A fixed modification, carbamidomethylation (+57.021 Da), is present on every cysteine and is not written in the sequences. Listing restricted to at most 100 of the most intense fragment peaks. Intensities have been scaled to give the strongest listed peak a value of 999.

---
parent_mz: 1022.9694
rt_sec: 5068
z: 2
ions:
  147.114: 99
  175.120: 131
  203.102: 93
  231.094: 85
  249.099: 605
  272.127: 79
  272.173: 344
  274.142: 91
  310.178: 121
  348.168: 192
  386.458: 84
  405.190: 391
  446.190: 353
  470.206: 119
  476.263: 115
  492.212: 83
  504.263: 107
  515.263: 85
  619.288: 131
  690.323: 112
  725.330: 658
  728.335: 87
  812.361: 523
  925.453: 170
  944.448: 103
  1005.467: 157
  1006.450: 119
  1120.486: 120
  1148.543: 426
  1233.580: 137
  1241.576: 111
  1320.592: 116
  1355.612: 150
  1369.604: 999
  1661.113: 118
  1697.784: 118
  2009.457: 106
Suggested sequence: (-17.03)-QHVGVDANGCVLSPASCYK (0.99)
Formula: C86H133N25O29S2
Precursor mass error: +4.9 ppm
Explained intensity: 55%
Backbone bonds with an ion: 13 of 18
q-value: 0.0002
From protein: Tudor domain-containing protein (NEMVEDRAFT_v1g248415, A7T0X8)
Organism: Nematostella vectensis
Order not shown by the fragments: Q1-H2, G9-V11, P14-S16
Explained peaks: y1 at 147.11 | b2 at 249.10 | internal GVD at 272.13 | y2 at 310.18 | b3 at 348.17 | b4 at 405.19 | y3 at 470.21 | a5 at 476.26 | b5 at 504.26 | b6 at 619.29 | b7 at 690.32 | y6 at 725.33 | y7 at 812.36 | y8 at 925.45 | b11 at 1120.49 | b12 at 1233.58 | y11 at 1241.58 | b13 at 1320.59 | y12 at 1355.61 | y16 at 1697.78

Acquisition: Sampled organism(s): Nematostella vectensis. Recorded for this sample: material: whole polyps (3 females pooled); strain: North Carolina population; treatment: control (20 °C, normal conditions). Protease used: trypsin. Instrument: Q Exactive, HCD.